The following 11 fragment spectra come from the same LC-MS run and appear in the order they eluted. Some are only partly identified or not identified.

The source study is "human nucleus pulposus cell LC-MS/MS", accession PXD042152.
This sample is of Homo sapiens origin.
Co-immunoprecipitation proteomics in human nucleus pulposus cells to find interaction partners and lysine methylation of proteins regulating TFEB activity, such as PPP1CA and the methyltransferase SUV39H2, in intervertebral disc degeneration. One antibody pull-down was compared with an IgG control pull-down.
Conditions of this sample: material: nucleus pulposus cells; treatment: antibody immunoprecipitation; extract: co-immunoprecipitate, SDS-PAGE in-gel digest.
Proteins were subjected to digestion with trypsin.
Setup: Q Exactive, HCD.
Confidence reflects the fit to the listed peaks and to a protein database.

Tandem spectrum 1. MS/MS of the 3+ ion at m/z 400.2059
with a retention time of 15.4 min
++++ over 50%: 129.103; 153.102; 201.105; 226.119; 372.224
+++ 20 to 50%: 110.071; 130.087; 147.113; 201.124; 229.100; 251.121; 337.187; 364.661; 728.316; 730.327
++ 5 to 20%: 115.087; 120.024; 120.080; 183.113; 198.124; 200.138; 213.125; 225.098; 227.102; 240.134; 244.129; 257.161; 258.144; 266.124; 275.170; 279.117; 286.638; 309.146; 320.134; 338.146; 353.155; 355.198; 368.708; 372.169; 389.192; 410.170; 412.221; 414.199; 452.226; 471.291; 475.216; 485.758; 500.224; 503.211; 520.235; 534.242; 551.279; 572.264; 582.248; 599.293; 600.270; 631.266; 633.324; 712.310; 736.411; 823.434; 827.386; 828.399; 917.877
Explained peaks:
mz,ion
147.11,y1
275.17,y2
372.22,y3
471.29,y4
736.41,y6
368.71,y6²⁺
823.43,y7
412.22,y7²⁺
485.76,y8²⁺
551.28,y9²⁺
229.10,b2
728.32,b6
364.66,b6²⁺
827.39,b7
414.20,b7²⁺
129.10,y1-H2O
130.09,y1-NH3
257.16,y2-H2O
258.14,y2-NH3
355.20,y3-NH3
582.25,b5-H2O
201.11,a2
198.12,internal-PQ-CO
225.10,internal-SH
226.12,internal-PQ
251.12,internal-MF-CO
266.12,internal-HQ
279.12,internal-MF
353.16,internal-SHQ
372.17,internal-FSH
452.23,internal-SHQV
500.22,internal-FSHQ
110.07,imm. H
120.08,imm. F
First choice: PMFSHQVPQK [99%]
Molecular formula: C54H83N15O14S
Explained intensity: 67%
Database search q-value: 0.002
Order not shown by the fragments: H5-Q6

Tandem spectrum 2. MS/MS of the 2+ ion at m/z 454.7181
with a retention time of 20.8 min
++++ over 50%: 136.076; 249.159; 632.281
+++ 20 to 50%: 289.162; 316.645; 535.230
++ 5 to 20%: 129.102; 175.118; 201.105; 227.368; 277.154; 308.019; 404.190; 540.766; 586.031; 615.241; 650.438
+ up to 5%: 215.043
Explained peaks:
mz,ion
175.12,y1
289.16,y2
404.19,y3
535.23,y4
632.28,y5
316.65,y5²⁺
277.15,b2
249.16,a2
136.08,imm. Y
First choice: YLPMN(deam)NR [90%] or YLPMNN(deam)R [5%]
Molecular formula: C39H61N11O12S
Explained intensity: 84%
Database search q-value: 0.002
Order not shown by the fragments: Y1-L2

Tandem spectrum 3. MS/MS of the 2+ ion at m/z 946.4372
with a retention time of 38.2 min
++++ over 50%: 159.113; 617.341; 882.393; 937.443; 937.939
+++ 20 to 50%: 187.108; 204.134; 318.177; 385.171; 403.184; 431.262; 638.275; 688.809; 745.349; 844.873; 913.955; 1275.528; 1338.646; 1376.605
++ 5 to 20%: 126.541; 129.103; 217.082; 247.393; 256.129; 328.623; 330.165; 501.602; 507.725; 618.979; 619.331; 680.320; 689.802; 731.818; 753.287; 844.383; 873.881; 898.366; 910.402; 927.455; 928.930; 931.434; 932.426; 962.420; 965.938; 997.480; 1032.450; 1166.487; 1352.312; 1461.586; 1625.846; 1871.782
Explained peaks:
mz,ion
204.13,y2
318.18,y3
431.26,y4
617.34,y5
898.37,y7
1166.49,y9
1376.61,y11
688.81,y11²⁺
745.35,y12²⁺
187.11,b2
403.18,b4
1275.53,b11
638.28,b11²⁺
844.87,b14²⁺
129.10,y1-H2O
753.29,y6-NH3
844.38,y14-H2O²⁺
256.13,b3-H2O
385.17,b4-H2O
159.11,a2
937.44,prec-H2O²⁺
937.94,prec-NH3²⁺
217.08,internal-SE
330.17,internal-SEL
First choice: SVSELPIMHQDWLNGK and a calcium ion in place of two protons (+37.947 Da), position not fixed by the fragments [90%]

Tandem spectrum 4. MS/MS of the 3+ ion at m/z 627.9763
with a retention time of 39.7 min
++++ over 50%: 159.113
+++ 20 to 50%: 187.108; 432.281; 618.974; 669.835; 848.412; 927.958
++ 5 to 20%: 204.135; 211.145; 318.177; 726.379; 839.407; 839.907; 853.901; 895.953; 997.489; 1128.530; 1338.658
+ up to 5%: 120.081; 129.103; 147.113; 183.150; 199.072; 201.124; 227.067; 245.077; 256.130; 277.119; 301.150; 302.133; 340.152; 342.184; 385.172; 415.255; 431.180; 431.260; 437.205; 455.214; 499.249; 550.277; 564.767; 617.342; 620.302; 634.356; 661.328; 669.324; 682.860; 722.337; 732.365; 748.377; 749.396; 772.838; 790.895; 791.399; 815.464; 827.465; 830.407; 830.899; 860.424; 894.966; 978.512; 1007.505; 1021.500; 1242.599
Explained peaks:
mz,ion
147.11,y1
204.14,y2
318.18,y3
431.26,y4
617.34,y5
732.37,y6
860.42,y7
997.49,y8
499.25,y8²⁺
1128.53,y9
564.77,y9²⁺
1338.66,y11
669.84,y11²⁺
726.38,y12²⁺
790.90,y13²⁺
848.41,y14²⁺
187.11,b2
302.13,b3
431.18,b4
839.91,b14²⁺
129.10,y1-H2O
301.15,y3-NH3
661.33,y11-NH3²⁺
839.41,y14-H2O²⁺
830.90,b14-H2O²⁺
159.11,a2
183.15,internal-LP-CO
211.15,internal-LP
227.07,internal-S(fo)E-H2O
245.08,internal-S(fo)E
342.18,internal-PIM
455.21,internal-S(fo)ELP
791.40,y13²⁺ 13C
First choice: SVS(fo)ELPIMHQDWLNGK [90%]
Molecular formula: C83H128N22O26S
Explained intensity: 65%
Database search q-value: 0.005
Order not shown by the fragments: S1-V2, P6-I7

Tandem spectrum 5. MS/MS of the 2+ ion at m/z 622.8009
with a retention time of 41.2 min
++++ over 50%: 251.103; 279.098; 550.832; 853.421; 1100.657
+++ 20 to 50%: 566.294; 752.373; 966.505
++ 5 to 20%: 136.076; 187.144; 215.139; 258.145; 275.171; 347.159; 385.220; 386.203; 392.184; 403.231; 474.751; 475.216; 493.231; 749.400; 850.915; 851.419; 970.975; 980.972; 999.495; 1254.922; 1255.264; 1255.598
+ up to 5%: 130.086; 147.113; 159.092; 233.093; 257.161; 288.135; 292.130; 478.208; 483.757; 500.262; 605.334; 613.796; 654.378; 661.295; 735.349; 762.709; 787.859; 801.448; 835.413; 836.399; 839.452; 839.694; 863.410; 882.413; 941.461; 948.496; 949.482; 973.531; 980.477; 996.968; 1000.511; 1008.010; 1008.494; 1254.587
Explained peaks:
mz,ion
752.37,y6
853.42,y7
966.51,y8
483.76,y8²⁺
279.10,b2
392.18,b3
493.23,b4
478.21,y4-H2O
735.35,y6-NH3
835.41,y7-H2O
948.50,y8-H2O
949.48,y8-NH3
474.75,y8-H2O²⁺
475.22,b4-H2O
251.10,a2
613.80,prec-H2O²⁺
187.14,internal-IT-CO
215.14,internal-IT
257.16,internal-K(cam)A
136.08,imm. Y
First choice: DYITK(cam)ASSM(ox)R [40%]

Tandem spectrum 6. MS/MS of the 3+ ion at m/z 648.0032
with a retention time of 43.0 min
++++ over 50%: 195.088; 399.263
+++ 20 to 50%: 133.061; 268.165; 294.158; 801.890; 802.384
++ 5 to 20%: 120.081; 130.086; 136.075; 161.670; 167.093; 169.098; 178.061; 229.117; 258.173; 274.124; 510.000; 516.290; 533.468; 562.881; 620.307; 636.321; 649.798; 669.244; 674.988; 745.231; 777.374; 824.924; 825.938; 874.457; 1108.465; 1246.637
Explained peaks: nothing assigned
First choice: unidentified

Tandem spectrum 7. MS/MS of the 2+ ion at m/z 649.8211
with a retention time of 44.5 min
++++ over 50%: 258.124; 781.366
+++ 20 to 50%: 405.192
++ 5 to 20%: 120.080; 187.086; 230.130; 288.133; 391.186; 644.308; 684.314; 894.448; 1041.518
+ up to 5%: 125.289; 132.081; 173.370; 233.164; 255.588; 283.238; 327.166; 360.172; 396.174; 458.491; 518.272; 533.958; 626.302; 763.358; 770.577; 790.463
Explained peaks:
mz,ion
684.31,y6
781.37,y7
391.19,y7²⁺
894.45,y8
1041.52,y9
258.12,b2
405.19,b3
518.27,b4
763.36,y7-H2O
230.13,a2
120.08,imm. F
First choice: AWFLPPAC(cam)LSH [85%]
Molecular formula: C62H87N15O14S
Explained intensity: 80%
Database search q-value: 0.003
Order not shown by the fragments: A1-W2, P6-H11

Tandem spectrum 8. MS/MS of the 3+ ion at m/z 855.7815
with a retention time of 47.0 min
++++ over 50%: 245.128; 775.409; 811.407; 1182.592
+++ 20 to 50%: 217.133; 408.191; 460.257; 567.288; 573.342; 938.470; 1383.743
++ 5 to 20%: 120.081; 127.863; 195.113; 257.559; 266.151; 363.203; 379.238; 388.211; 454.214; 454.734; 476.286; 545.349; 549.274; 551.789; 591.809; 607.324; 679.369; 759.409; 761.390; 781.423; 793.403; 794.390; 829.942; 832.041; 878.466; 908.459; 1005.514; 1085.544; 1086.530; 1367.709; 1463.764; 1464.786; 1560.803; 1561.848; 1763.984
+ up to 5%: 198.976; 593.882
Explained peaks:
mz,ion
607.32,y5
775.41,y7
388.21,y7²⁺
938.47,y8
1085.54,y9
1182.59,y10
591.81,y10²⁺
1463.76,y13
1560.80,y14
567.29,b5
811.41,b7
908.46,b8
454.73,b8²⁺
1005.51,b9
551.79,b10²⁺
1383.74,b13
549.27,b5-H2O
793.40,b7-H2O
794.39,b7-NH3
195.11,internal-PP
217.13,internal-PF-CO
245.13,internal-PF
266.15,internal-PPA
363.20,internal-PPPA
408.19,internal-PFY
460.26,internal-PPPPA
476.29,internal-PPPAL
573.34,internal-PPPPAL
120.08,imm. F
First choice: QSHTLPFPPPPALPFYPASAYPR(me) [80%]

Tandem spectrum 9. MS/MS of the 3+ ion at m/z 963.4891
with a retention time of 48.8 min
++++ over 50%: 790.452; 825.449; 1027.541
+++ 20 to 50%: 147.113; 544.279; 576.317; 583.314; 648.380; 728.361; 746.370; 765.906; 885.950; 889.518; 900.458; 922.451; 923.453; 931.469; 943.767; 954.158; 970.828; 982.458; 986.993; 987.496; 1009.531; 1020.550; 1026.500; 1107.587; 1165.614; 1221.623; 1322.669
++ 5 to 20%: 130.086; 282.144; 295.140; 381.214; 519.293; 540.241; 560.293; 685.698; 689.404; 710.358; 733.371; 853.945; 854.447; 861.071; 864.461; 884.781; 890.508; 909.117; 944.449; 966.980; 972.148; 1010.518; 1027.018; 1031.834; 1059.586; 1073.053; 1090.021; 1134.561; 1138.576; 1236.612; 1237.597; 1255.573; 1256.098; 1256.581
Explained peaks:
mz,ion
147.11,y1
519.29,y4
576.32,y5
689.40,y6
790.45,y7
889.52,y8
1020.55,y9
1107.59,y10
1221.62,y11
1322.67,y12
931.47,y18²⁺
966.98,y19²⁺
583.31,b6
746.37,b7
1027.54,b10
130.09,y1-NH3
922.45,y18-H2O²⁺
282.14,b3-H2O
728.36,b7-H2O
1009.53,b10-H2O
381.21,internal-PPSV
540.24,internal-PGS(fo)AAQ
544.28,internal-PPSVY
First choice: TTPPSVYPLAPGS(fo)AAQTNSMVTLGC(cam)LVK [80%]

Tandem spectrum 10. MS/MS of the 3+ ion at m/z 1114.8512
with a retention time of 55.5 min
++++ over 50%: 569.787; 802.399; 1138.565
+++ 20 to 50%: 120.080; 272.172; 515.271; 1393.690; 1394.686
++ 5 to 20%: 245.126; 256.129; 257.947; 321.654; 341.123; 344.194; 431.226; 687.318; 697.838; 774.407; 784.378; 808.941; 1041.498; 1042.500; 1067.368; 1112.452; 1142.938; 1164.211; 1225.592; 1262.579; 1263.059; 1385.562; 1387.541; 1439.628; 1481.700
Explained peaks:
mz,ion
272.17,y2
515.27,y4
687.32,y6
1138.57,y11
569.79,y11²⁺
1225.59,y12
1393.69,y14
802.40,b7
774.41,a7
256.13,internal-SPA
344.19,internal-PFV
120.08,imm. F
1394.69,y14 13C
First choice: LEESPFVPYDFM(ox)NSSTSPASPPGSIGDGWPR as its M+2 isotope [70%] or LEESPFVP(ox)YDFMNSSTSPASPPGSIGDGWPR as its M+2 isotope [15%]

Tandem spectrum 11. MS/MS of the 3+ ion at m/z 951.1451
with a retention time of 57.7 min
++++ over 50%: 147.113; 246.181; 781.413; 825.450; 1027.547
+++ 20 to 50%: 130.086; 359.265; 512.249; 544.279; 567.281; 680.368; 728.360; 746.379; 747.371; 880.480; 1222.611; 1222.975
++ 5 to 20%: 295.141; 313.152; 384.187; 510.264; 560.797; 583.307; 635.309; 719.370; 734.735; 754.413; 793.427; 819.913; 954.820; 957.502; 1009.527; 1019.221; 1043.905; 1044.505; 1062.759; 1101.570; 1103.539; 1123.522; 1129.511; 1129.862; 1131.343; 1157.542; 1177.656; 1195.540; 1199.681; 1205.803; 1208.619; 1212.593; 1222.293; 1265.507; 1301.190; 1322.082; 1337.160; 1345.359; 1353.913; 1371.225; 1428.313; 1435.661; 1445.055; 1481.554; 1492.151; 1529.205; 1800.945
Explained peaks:
mz,ion
147.11,y1
246.18,y2
359.27,y3
510.26,y4
567.28,y5
680.37,y6
781.41,y7
880.48,y8
1212.59,y11
583.31,b6
746.38,b7
1027.55,b10
130.09,y1-NH3
728.36,b7-H2O
1009.53,b10-H2O
313.15,internal-APGS
384.19,internal-PGSAA
512.25,internal-PGSAAQ
544.28,internal-PPSVY
First choice: TTPPSVYPLAPGSAAQTNSMVTLGC(triox)LVK [40%]